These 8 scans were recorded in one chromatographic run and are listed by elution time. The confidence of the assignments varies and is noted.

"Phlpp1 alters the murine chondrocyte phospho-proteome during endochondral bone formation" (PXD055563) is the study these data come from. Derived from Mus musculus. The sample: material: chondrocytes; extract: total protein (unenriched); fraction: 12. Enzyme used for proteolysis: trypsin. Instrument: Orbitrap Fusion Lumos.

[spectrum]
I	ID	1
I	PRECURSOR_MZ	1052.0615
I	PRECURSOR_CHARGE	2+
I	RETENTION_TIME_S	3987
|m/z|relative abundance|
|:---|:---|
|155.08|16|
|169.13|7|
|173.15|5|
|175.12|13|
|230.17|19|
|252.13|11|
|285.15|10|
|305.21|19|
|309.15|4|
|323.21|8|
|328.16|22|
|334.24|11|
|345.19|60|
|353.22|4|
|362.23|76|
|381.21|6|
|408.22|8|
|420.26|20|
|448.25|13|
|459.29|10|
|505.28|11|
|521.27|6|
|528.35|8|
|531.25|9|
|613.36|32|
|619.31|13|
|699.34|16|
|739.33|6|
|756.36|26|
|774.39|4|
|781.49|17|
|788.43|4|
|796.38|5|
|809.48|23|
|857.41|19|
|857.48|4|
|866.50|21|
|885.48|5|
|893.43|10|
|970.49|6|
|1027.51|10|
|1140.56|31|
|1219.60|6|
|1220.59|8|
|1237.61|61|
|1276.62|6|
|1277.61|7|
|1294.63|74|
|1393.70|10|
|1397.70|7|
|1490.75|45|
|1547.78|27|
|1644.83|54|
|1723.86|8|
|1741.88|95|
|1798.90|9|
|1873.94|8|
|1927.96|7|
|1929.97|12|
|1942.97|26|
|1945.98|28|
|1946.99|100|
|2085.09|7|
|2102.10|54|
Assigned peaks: y1 +R at 175.12, y3 +P[+15.9949]G at 345.19, y5 +GE at 531.25, y7 +PA at 699.34, y8 +G at 756.36, y9 +T at 857.41, y10 +L at 970.49, y11 +G at 1027.51, y12 +P[+15.9949] at 1140.56, y13 +P at 1237.61, y13++ at 619.31, y14 +G at 1294.63, y15 +V at 1393.70, y16 +P at 1490.75, y17 +G at 1547.78, y17++ at 774.39, y18 +P at 1644.83, y19 +P at 1741.88, b1 +[+304.2071]-G at 362.23, b2 +P at 459.29, b4 +PG at 613.36, b6 +PV at 809.48, b7 +G at 866.50, y3-NH3 at 328.16, y8-NH3 at 739.33, y13-H2O at 1219.60, y13-NH3 at 1220.59, y14-H2O at 1276.62, y14-NH3 at 1277.61, y19-H2O at 1723.86, a1 at 334.24, a3 at 528.35, a6 at 781.49, int. PG at 155.08, int. PPG at 252.13, int. PP[+15.9949]GL at 381.21, int. PGPVG at 408.22, int. PPGPV at 448.25, int. PPGPVG at 505.28, int. PVGPP[+15.9949]G at 521.27, intact tag at 305.21
Best hit: [+304.2071]-GPPGPVGPP[+15.9949]GLTGPAGEP[+15.9949]GR (prob. 75%)

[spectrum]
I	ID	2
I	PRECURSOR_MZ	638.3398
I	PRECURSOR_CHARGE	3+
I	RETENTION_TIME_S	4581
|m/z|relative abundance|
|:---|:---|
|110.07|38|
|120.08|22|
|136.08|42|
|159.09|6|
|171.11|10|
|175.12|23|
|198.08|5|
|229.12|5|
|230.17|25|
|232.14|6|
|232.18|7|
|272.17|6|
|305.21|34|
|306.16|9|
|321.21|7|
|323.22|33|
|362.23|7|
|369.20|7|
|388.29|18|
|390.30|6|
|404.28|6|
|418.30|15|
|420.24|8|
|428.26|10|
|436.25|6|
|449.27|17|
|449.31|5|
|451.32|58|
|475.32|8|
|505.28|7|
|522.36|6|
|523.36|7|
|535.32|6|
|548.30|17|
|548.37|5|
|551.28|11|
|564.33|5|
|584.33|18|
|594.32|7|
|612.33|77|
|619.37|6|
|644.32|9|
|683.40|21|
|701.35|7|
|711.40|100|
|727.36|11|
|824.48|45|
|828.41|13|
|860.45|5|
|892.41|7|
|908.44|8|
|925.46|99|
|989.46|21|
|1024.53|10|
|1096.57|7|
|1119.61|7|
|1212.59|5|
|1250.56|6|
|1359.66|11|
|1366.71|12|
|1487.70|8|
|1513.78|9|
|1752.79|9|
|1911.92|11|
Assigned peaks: y1 +R at 175.12, y2 +G at 232.14, y3 +H at 369.20, y5 +FQ at 644.32, y7 +TM[+15.9949] at 892.41, y8 +P at 989.46, b1 +[+304.2071]-G at 362.23, b2 +S at 449.27, b3 +Y at 612.33, b4 +V at 711.40, b5 +L at 824.48, y6-CH4SO at 727.36, y7-CH4SO at 828.41, y8-CH4SO at 925.46, y9-CH4SO at 1024.53, b3-H2O at 594.32, b13-H2O++ at 860.45, a3 at 584.33, a4 at 683.40, immonium H at 110.07, immonium F at 120.08, immonium Y at 136.08, intact tag at 305.21
Best hit: [+304.2071]-GSYVLVPTM[+15.9949]FQHGR picked at isotope +1 (prob. 98%)
Modifications: a TMTpro tag on the N-terminus and oxidation on M9
Molecular formula: C80[13C]7H135N21[15N]2O23S
Backbone bonds with an ion: 11 of 13

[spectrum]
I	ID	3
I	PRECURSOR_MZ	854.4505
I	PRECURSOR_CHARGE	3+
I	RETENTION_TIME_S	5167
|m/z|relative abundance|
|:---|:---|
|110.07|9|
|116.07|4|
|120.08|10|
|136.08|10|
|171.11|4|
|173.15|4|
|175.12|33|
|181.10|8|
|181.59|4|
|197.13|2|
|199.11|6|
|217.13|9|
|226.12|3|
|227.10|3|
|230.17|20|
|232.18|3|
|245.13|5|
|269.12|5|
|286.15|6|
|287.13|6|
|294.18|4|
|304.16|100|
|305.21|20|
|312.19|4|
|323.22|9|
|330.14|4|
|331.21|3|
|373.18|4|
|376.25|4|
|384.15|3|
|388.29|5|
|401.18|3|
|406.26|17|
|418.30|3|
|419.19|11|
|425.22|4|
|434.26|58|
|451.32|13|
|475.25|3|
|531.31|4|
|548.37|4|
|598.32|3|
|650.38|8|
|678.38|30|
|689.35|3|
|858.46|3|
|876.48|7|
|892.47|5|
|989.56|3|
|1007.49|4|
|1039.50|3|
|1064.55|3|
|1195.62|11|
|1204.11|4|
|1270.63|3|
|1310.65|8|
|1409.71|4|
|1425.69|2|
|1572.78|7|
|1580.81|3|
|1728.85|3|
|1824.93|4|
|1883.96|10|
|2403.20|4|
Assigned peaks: y1 +R at 175.12, y2 +E at 304.16, y3 +N[+0.9840] at 419.19, y7 at 1195.62, y7++ at 598.32, y8 +D at 1310.65, y9 +V at 1409.71, y10 +Y at 1572.78, y13 +PTI at 1883.96, y15++ +PF at 1064.55, b1 +[+304.2071]-E at 434.26, b2 +P at 531.31, b3 +F at 678.38, b5 +PT at 876.48, b6 +I at 989.56, y2-H2O at 286.15, y2-NH3 at 287.13, y3-H2O at 401.18, b5-H2O at 858.46, a1 at 406.26, a3 at 650.38, int. PT-CO at 171.11, int. PT-H2O at 181.10, int. PT at 199.11, int. PF-CO at 217.13, int. PF at 245.13, int. PTI-H2O at 294.18, int. PTI at 312.19, int. PTIY at 475.25, int. PTIYVD at 689.35, immonium F at 120.08, immonium Y at 136.08, intact tag at 305.21
Best hit: [+304.2071]-EPFPTIYVDSQK[+304.2071]EN[+0.9840]ER (prob. 99%)
Modifications: a TMTpro tag on the N-terminus, a TMTpro tag on K12 and deamidation on N14
Molecular formula: C102[13C]14H179N23[15N]4O37
Backbone bonds with an ion: 11 of 15

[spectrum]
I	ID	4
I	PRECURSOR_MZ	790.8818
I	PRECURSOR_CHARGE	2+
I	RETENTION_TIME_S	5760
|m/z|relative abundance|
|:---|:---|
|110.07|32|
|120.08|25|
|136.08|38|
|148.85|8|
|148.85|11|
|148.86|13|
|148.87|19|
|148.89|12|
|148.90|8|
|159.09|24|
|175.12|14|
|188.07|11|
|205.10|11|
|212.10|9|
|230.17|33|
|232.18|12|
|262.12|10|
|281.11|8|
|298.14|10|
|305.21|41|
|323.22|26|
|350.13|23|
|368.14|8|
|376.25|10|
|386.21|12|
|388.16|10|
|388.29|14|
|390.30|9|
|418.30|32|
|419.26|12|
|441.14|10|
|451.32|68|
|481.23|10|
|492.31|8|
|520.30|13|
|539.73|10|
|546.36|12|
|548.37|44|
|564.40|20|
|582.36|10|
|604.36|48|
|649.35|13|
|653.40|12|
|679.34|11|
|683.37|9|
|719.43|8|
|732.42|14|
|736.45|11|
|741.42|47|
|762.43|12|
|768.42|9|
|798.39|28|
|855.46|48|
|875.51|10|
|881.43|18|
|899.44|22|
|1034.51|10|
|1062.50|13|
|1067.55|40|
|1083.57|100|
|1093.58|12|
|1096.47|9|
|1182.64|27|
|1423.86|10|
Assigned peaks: y1 +W at 205.10, y2 +G at 262.12, b2 +[+304.2071]-GG at 419.26, b3 +T at 520.30, b4 +Y at 683.37, b5 +D at 798.39, b6 +T at 899.44, b7 +Y at 1062.50, y4-H2O at 388.16, b6-H2O at 881.43, a3 at 492.31, a7 at 1034.51, immonium Y at 136.08, immonium W at 159.09, intact tag at 305.21
Best hit: [+304.2071]-GGTYDTYIGSGW (prob. 95%)
Modifications: a TMTpro tag on the N-terminus
Molecular formula: C66[13C]7H102N14[15N]2O23
Backbone bonds with an ion: 8 of 11

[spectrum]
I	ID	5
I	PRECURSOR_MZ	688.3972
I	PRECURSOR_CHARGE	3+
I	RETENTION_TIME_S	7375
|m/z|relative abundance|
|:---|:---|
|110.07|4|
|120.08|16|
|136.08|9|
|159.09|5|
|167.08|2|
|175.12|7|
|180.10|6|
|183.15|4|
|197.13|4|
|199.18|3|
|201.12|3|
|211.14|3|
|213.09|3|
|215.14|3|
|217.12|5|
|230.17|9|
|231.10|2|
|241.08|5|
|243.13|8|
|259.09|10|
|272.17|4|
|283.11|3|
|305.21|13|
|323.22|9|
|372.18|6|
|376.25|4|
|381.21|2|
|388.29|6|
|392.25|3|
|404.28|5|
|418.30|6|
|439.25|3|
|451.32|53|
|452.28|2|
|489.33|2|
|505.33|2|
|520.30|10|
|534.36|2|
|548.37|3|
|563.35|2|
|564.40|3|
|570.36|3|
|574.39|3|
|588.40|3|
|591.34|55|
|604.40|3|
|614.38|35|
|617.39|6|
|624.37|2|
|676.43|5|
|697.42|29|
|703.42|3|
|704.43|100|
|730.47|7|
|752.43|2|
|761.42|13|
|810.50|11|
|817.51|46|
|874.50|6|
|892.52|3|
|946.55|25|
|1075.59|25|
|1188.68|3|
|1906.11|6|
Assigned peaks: y1 +K[+304.2071] at 451.32, y2 +Y at 614.38, y3 +M[+15.9949] at 761.42, y3++ at 381.21, y4 +L at 874.50, b1 +[+304.2071]-S at 392.25, b2 +Q at 520.30, b3 +A at 591.34, b4 +L at 704.43, b5 +I at 817.51, b6 +E at 946.55, b7 +E at 1075.59, b8 +L at 1188.68, y3-CH4SO at 697.42, y4-CH4SO at 810.50, a3 at 563.35, a4 at 676.43, int. IE-CO at 215.14, int. EE-CO at 231.10, int. EE-H2O at 241.08, int. IE at 243.13, int. EE at 259.09, int. IEE at 372.18, immonium Y at 136.08, intact tag at 305.21
Best hit: [+304.2071]-SQALIEELLM[+15.9949]YK[+304.2071] picked at isotope +1 (prob. 99%)
Modifications: a TMTpro tag on the N-terminus, oxidation on M10 and a TMTpro tag on K12
Molecular formula: C81[13C]14H158N16[15N]4O27S
Backbone bonds with an ion: 11 of 11

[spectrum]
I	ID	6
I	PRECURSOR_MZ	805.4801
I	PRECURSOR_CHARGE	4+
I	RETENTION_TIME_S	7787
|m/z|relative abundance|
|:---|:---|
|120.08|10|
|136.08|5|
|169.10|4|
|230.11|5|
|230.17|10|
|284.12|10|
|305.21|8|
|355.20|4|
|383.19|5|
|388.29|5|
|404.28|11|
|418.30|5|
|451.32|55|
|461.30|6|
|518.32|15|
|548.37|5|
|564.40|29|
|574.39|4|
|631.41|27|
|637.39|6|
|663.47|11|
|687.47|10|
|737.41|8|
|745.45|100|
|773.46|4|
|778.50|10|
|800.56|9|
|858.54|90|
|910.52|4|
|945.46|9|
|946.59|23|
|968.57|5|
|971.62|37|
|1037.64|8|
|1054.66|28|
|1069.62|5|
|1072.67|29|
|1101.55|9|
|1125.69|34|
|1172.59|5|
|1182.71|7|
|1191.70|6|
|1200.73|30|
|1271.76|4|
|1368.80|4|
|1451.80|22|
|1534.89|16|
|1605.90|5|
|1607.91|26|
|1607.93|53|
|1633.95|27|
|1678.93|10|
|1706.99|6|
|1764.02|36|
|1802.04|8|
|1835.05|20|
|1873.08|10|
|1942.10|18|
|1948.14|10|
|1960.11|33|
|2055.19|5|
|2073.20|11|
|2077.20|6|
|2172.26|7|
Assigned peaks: no assignments
Best hit: unknown

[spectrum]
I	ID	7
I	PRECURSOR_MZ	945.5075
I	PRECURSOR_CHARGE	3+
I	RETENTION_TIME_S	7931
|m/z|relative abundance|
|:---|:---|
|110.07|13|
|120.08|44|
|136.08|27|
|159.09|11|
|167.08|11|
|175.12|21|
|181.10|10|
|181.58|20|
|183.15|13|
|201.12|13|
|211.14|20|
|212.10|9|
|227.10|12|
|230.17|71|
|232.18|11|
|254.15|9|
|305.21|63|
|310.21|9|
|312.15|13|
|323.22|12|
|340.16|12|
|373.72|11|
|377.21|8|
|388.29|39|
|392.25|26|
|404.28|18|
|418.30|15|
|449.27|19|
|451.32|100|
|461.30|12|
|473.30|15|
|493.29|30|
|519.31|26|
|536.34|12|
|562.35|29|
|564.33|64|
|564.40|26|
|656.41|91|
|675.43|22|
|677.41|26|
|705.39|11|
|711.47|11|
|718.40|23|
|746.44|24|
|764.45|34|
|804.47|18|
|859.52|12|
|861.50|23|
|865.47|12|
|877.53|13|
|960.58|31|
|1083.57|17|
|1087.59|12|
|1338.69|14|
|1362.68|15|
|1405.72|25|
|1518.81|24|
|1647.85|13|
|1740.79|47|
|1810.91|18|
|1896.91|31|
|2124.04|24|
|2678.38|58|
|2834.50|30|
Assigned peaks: y1 +K[+304.2071] at 451.32, y2 +I at 564.40, y3 +F at 711.47, y9 at 1405.72, y10 +L at 1518.81, y11 +E at 1647.85, y12 +Y at 1810.91, b1 +[+304.2071]-S at 392.25, b2 +T at 493.29, b3 +A at 564.33, b4 +I at 677.41, b5 +S at 764.45, b6 +L at 877.53, b14 at 1896.91, b16 +LN at 2124.04, b5-H2O at 746.44, b6-H2O at 859.52, a3 at 536.34, precursor at 2834.50, immonium F at 120.08, immonium Y at 136.08, intact tag at 305.21
Best hit: [+304.2071]-STAISLFYELSENDLNFIK[+304.2071] plus a sodium ion in place of a proton (+21.982 Da), site not determined (prob. 90%)

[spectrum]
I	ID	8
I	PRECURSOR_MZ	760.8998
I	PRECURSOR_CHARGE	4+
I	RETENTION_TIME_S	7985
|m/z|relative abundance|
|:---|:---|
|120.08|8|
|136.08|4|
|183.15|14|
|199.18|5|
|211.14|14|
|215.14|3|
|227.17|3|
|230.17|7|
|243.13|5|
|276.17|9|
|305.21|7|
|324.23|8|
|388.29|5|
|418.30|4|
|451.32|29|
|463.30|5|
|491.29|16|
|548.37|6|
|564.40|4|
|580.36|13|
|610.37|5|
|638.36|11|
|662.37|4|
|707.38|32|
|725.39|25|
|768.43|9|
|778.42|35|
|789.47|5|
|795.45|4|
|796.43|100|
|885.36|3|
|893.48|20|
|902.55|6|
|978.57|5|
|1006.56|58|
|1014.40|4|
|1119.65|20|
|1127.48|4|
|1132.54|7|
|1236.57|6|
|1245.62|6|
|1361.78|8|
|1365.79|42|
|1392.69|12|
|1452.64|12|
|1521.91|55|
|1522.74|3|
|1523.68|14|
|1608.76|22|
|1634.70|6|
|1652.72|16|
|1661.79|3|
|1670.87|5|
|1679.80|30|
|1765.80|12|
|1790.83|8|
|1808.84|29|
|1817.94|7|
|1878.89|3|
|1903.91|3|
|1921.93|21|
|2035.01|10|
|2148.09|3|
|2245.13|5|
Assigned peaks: y1 +K[+304.2071] at 451.32, y2 +E at 580.36, y4 +SQ at 795.45, y7 +AE[+21.9819]D at 1132.54, y8 +L at 1245.62, y9 +F at 1392.69, y11 +SE at 1608.76, y12 +A at 1679.80, y13 +E at 1808.84, y14 +L at 1921.93, y15 +L at 2035.01, y16 +L at 2148.09, y17 +P at 2245.13, b1 +[+304.2071]-W at 491.29, b2 +F at 638.36, b3 +S at 725.39, b4 +A at 796.43, b5 +P at 893.48, b6 +L at 1006.56, b7 +L at 1119.65, b9 +LE at 1361.78, y12-H2O at 1661.79, y13-H2O at 1790.83, y14-H2O at 1903.91, b3-H2O at 707.38, b4-H2O at 778.42, a1 at 463.30, a2 at 610.37, a4 at 768.43, a6 at 978.57, int. PL-CO at 183.15, int. LL-CO at 199.18, int. PL at 211.14, int. LE-CO at 215.14, int. LL at 227.17, int. LE at 243.13, int. PLL at 324.23, immonium F at 120.08, intact tag at 305.21
Best hit: [+304.2071]-WFSAPLLLEASEFLAEDSQEK[+304.2071] and a sodium ion in place of a proton (+21.982 Da), position not fixed by the fragments (prob. 90%)